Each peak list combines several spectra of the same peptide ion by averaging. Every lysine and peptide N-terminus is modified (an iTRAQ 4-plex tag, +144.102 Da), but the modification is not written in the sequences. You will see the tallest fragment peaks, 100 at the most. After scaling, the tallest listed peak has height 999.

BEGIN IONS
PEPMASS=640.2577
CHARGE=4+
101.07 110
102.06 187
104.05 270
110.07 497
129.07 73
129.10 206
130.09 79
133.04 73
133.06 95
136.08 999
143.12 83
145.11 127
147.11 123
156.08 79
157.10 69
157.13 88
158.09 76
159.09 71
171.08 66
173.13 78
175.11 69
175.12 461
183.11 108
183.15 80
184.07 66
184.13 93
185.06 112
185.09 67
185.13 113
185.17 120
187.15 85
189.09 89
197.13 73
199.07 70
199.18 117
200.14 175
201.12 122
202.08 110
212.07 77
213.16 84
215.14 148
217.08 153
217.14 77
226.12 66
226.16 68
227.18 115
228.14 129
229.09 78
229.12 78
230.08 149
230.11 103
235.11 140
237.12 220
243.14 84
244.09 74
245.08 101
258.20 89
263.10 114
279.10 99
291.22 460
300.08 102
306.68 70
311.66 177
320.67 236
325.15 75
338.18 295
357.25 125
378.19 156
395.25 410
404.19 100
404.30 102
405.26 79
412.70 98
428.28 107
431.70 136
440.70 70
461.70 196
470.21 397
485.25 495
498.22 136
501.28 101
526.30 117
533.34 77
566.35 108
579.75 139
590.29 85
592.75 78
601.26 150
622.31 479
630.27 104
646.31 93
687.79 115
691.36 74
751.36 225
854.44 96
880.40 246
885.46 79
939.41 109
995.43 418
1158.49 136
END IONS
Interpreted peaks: 175.12 is y1, 338.18 is y2, 485.25 is y3, 622.31 is y4, 311.66 is y4++, 751.36 is y5, 880.40 is y6, 440.70 is y6++, 995.43 is y7, 498.22 is y7++, 1158.49 is y8, 579.75 is y8++, 630.27 is y9++, 687.79 is y10++, 258.20 is b1, 395.25 is b2, 526.30 is b3, 320.67 is b4++, 378.19 is b5++, 158.09 is y1-NH3, 431.70 is y6-H2O++, 412.70 is b6-H3PO4++, 939.41 is b7-H3PO4, 470.21 is b7-H3PO4++, 601.26 is b9-H3PO4++, 189.09 is int(DT-CO), 199.07 is int(DT-H2O), 202.08 is int(ND-CO), 217.08 is int(DT), 230.08 is int(ND), 235.11 is int(DF-CO), 245.08 is int(DE), 263.10 is int(DF), 279.10 is int(YD), 102.06 is Imm-E, 104.05 is Imm-M, 110.07 is Imm-H, 136.08 is Imm-Y, 145.11 is intact tag
Candidate: LHMNDS(+79.97)DFDTYDEEHFYR - 99%
PTMs: phosphorylation on S6
Elemental formula: C106[13C]3H149N27[15N]O40PS
Calculated mass: 2557.0015 Da
Matched intensity: 58%
Bonds covered: 15 of 17
Stretches of unproven order: S6-F8

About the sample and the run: Biological source: Plasmodium falciparum. Fragmentation | HCD.